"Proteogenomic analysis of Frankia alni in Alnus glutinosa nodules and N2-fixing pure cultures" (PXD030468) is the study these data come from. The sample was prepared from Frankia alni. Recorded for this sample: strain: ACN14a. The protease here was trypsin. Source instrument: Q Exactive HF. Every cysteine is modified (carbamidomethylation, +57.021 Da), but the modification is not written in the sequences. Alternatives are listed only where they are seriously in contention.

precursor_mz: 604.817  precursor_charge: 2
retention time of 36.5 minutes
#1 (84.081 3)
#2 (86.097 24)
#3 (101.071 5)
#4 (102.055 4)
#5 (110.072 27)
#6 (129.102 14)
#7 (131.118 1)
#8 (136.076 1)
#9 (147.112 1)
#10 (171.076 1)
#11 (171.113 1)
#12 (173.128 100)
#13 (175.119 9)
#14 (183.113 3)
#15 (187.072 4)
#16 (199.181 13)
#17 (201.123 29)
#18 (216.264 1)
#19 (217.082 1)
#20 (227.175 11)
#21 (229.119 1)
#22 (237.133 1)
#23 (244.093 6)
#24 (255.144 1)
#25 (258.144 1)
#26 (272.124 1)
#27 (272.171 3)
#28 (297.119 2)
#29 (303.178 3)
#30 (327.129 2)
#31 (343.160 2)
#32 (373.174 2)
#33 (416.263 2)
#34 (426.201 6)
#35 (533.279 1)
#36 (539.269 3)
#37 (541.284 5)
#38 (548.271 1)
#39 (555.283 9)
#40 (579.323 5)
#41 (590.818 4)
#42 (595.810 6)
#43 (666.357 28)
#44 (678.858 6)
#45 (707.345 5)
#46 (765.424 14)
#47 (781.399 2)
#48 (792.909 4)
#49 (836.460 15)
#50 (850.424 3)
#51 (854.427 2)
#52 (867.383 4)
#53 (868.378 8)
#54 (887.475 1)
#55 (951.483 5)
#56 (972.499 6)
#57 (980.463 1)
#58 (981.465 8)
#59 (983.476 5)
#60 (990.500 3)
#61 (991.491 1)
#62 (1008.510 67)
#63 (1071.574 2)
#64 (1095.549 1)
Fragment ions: 86.10: imm L/I | 101.07: imm Q | 136.08: imm Y | 171.11: int AV | 173.13: a2 | 175.12: y1 | 183.11: b2-H2O | 187.07: int DA | 201.12: b2 | 244.09: int GDA | 258.14: b3 | 272.12: int VGD | 303.18: y2 | 343.16: int VGDA | 373.17: b4 | 416.26: y3 | 426.20: b5-H2O | 579.32: y4 | 595.81: precursor-H2O^2 | 666.36: y5 | 765.42: y6 | 836.46: y7 | 951.48: y8 | 990.50: y9-H2O | 991.49: y9-NH3 | 1008.51: y9
Best match: TVGDAVSYIQR
Confidence: 99%
Modifications: none; Calculated mass: 1207.6197 Da; Bonds covered: 9 of 10; Protein's organism: Frankia alni; Order not shown by the fragments: T1-V2